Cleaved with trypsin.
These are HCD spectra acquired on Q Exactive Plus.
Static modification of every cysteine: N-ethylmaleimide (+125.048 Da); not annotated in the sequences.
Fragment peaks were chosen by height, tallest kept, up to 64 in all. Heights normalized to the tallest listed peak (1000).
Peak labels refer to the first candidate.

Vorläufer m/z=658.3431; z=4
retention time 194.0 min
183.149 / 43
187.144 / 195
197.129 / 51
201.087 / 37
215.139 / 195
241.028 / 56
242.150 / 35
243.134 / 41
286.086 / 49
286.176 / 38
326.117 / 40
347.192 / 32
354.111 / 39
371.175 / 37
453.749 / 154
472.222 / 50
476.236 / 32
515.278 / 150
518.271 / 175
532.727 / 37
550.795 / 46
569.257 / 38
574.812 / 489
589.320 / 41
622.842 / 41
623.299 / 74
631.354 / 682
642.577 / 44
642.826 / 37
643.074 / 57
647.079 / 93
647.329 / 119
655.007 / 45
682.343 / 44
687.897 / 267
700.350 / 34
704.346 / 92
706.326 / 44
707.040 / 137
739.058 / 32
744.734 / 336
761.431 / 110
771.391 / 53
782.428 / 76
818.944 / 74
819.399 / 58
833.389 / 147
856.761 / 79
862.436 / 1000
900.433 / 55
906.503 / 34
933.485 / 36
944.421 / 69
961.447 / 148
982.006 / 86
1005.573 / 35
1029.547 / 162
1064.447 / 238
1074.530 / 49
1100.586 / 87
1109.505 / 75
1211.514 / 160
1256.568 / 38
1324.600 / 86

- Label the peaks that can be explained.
  453.749 y7++
518.271 y8++ +E
574.812 y9++ +L
631.354 y10++ +I
687.897 y11++ +L
761.431 y12++ +F
818.944 y13++ +D
933.485 y15++ +ND
982.006 y16++ +P
655.007 y16+++
707.040 y17+++ +R
744.734 y18+++ +L
782.428 y19+++ +I
286.086 b2 +CG
1109.505 b9
1256.568 b10 +F
704.346 y5-NH3
622.842 y10-NH3++
371.175 a3
243.134 internal-LE

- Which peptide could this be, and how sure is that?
  CGILRPNDDFLILEGKEFNRR, 99%
Further peaks fit a co-eluting peptide: TLAPILICSMK (2+), giving b2 215.139, b3 286.176, y5 706.326, y8 1029.547, y9 1100.586